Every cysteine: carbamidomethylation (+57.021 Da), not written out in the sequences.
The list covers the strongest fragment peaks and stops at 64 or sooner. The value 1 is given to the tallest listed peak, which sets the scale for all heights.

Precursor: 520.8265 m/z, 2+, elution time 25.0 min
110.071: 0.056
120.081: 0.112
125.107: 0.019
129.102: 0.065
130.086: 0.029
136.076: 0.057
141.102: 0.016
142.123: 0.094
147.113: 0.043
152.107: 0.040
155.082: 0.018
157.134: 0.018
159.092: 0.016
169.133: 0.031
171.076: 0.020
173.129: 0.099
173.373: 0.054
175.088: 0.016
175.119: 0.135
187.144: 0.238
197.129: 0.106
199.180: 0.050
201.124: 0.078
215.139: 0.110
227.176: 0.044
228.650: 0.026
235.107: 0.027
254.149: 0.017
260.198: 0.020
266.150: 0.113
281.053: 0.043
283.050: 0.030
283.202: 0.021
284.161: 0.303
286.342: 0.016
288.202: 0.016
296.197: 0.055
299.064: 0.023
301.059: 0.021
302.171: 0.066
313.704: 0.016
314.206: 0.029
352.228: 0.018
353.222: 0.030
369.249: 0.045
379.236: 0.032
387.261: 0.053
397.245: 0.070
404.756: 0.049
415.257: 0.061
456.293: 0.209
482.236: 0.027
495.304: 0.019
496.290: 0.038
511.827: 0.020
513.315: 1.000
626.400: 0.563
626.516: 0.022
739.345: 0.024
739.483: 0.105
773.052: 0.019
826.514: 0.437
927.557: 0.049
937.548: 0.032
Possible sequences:
  LTSLLPGALR (more likely than not, 65%)
  LTSLPLGALR (less likely, 10%)
The peaks leave doubt about the order of one residue pair.
Measured neutral mass: 1039.638 Da
Peaks accounted for under the best match:
int. PG: 155.082
int. SL-CO: 173.129
y1: 175.119
a2: 187.144
b2-H2O: 197.129
int. LL-CO: 199.180
int. SL: 201.124
b2: 215.139
int. LL: 227.176
b3-H2O: 284.161
y2: 288.202
int. SLL-H2O: 296.197
b3: 302.171
y6^2: 313.704
int. SLL: 314.206
a4: 387.261
b4-H2O: 397.245
y8-H2O^2: 404.756
b4: 415.257
y5-NH3: 496.290
p-H2O^2: 511.827
y5: 513.315
y6: 626.400
y7: 739.483
y8: 826.514
y9: 927.557

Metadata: The proteins underwent trypsin digestion. Mass spectrometer: LTQ Orbitrap Velos. Fragmentation method: HCD.